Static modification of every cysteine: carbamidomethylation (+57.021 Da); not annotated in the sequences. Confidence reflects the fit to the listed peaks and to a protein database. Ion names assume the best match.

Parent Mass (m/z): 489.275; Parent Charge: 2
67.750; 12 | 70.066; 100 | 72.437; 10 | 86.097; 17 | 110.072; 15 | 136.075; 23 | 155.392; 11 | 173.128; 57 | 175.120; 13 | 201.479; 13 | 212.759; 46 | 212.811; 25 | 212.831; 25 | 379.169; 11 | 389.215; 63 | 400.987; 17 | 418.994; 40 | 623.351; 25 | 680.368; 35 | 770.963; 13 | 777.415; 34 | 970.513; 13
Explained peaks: 175.12 is y1 | 623.35 is y4 | 680.37 is y5 | 777.42 is y6 | 389.22 is y6++ | 173.13 is a2 | 70.07 is Imm-P | 86.10 is Imm-L/I | 136.08 is Imm-Y
Candidate sequences:
#1 SLPGYK(prop)TR (85%)
Mods: propionylation on K6 | Chemical formula: C44H72N12O13 | Calculated mass: 976.5342 Da | Backbone bonds with an ion: 4 of 7 | Species: Mus musculus | Measured neutral mass: 976.535 Da | Residues the ladder does not order: S1-L2, Y5-T7

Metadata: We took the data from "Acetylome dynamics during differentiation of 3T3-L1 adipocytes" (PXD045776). Sample organism: Mus musculus. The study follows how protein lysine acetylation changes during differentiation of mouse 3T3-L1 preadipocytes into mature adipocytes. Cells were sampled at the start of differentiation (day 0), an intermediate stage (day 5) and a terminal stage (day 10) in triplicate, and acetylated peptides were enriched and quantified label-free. Experimental condition: strain: 3T3-L1; material: differentiating adipocyte cells; extract: acetyl-lysine peptide immunoaffinity enrichment. Cleaved with trypsin. Spectra from Q Exactive HF.